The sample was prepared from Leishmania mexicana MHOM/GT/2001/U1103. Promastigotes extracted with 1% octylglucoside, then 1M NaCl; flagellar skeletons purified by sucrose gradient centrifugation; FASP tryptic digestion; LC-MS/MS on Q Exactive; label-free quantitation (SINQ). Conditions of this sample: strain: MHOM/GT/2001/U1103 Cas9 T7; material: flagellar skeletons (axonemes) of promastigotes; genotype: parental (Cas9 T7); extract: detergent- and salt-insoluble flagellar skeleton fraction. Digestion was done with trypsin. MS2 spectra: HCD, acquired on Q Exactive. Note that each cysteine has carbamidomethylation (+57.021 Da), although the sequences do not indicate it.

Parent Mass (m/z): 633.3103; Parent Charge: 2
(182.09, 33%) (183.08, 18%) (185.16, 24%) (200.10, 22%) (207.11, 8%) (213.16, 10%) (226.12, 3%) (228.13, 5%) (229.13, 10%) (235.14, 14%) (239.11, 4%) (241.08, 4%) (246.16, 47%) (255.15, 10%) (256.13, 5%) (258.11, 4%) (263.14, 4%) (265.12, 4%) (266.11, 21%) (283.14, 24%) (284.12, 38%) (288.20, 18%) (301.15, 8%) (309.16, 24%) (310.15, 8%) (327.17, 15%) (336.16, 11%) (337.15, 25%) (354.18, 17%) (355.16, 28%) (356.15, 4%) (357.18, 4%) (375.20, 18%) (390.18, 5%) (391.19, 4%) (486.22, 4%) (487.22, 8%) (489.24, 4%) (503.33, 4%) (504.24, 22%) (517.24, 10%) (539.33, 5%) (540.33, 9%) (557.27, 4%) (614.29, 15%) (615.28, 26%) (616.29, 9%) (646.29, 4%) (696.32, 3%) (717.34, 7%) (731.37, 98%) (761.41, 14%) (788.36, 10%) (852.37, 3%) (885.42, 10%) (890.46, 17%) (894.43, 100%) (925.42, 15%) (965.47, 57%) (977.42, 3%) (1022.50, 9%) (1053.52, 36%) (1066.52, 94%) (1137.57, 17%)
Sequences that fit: {"QATAYVQEEAR": "99%"}
Modified residues: none
Chemical formula: C53H84N16O20
Calculated monoisotopic mass: 1264.6048 Da
Intensity explained: 64%
Cleavages seen: 7 of 10
Precursor neutral mass: 1264.606 Da
Peak labels: 182.09 [b2-H2O], 183.08 [b2-NH3], 200.10 [b2], 228.13 [int(VQ)], 229.13 [y2-NH3], 235.14 [int(YV-CO)], 246.16 [y2], 258.11 [int(QE)], 263.14 [int(YV)], 283.14 [b3-H2O], 284.12 [b3-NH3], 301.15 [b3], 354.18 [b4-H2O], 355.16 [b4-NH3], 375.20 [y3], 487.22 [y4-NH3], 504.24 [y4], 517.24 [b5-H2O], 614.29 [y5-H2O], 615.28 [y5-NH3], 731.37 [y6], 894.43 [y7], 965.47 [y8], 1066.52 [y9]